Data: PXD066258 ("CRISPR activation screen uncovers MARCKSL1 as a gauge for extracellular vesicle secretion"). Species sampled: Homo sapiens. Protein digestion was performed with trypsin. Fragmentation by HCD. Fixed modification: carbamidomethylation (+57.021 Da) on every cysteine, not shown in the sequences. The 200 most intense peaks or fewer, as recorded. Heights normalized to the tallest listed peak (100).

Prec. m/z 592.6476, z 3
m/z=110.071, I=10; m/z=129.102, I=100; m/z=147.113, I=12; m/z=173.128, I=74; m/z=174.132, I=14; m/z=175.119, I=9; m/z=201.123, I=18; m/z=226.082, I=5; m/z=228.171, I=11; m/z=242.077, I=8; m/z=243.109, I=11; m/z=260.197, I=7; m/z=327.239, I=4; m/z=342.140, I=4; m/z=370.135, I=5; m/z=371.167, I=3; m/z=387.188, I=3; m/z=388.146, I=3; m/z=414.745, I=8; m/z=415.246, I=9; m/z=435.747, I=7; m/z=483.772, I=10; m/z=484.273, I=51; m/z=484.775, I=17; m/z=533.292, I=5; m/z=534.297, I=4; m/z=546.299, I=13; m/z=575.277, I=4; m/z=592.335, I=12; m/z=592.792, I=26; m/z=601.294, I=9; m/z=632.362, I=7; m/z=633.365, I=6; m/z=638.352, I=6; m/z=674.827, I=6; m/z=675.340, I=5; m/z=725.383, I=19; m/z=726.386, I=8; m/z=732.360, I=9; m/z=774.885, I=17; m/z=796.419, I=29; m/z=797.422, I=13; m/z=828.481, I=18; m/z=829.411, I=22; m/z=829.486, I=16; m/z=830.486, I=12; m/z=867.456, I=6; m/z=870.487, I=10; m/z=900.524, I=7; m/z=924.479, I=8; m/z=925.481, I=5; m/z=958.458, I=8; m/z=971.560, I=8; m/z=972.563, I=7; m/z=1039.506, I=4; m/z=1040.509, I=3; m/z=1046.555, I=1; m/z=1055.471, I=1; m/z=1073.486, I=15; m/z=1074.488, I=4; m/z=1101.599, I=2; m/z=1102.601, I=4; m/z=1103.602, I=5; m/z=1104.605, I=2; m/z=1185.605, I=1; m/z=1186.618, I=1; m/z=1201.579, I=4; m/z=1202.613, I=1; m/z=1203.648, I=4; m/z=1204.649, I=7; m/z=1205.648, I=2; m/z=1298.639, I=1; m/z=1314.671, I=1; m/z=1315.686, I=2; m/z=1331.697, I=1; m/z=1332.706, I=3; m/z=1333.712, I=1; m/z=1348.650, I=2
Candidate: VKVTFKDEPGEGSGVAR [secure]
Molecular formula: C77H126N22O26; Cleavages seen: 11 of 16; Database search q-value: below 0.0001; Protein match: E3 ubiquitin-protein ligase UBR5 (UBR5, O95071); Residues whose order the peaks leave open: V1-K2, G12-A16
What each peak is:
ion	m/z
y1	175.12
y6	546.30
y7	675.34
y8	732.36
y9	829.41
y10	958.46
y11	1073.49
y12	1201.58
y12^2	601.29
y13	1348.65
y13^2	674.83
y15^2	774.89
b2	228.17
b3	327.24
b10	1101.60
y11-H2O	1055.47
y11 iso1	1074.49